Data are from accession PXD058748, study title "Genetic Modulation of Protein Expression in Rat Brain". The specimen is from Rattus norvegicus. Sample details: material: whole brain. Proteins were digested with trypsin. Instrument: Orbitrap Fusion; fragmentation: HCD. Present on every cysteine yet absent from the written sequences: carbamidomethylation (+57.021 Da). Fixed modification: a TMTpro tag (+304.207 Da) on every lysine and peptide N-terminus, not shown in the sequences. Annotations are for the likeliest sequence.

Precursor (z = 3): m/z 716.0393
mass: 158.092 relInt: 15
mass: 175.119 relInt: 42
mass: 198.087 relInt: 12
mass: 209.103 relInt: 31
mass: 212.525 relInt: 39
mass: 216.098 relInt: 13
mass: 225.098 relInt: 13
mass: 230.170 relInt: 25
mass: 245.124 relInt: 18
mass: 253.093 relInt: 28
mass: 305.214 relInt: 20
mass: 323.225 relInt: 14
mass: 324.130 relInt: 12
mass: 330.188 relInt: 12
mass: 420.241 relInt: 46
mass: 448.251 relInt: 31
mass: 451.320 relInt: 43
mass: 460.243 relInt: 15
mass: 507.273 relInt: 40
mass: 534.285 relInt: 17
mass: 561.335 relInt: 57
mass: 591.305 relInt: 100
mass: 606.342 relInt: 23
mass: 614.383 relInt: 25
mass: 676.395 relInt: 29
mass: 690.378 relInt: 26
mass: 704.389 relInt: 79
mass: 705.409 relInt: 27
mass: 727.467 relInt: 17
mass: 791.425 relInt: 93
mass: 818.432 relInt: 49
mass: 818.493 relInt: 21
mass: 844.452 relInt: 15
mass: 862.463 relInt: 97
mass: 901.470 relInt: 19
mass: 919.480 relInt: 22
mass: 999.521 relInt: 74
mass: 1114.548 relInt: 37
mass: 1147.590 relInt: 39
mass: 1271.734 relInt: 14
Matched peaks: y1 +R at 175.119, y4 +SVS at 448.251, y5 +I at 561.335, y6 +E at 690.378, y7 +T at 791.425, y8 +A at 862.463, y9 +H at 999.521, y10 +D at 1114.548, b1 +D at 420.241, b2 +N at 534.285, b3 +G at 591.305, b4 +L at 704.389, b5 +N at 818.432, b6 +T at 919.480, b8 +LD at 1147.590, y1-NH3 at 158.092, y2-NH3 at 245.124, y8-H2O at 844.452, b6-H2O at 901.470, a4 at 676.395, NT-H2O internal at 198.087, HA internal at 209.103, NT internal at 216.098, DH-CO internal at 225.098, DH internal at 253.093, DHA internal at 324.130, cleaved tag at 305.214
Likeliest peptide: DNGLNTLDHATEISVSR - 99%
Calculated monoisotopic mass: 2145.0987 Da; Precursor mass error: -1.2 ppm; Share of listed intensity explained: 77%; Protein: Dystrobrevin beta (Dtnb, P84060); Species: Rattus norvegicus; Measured neutral mass: 2145.096 Da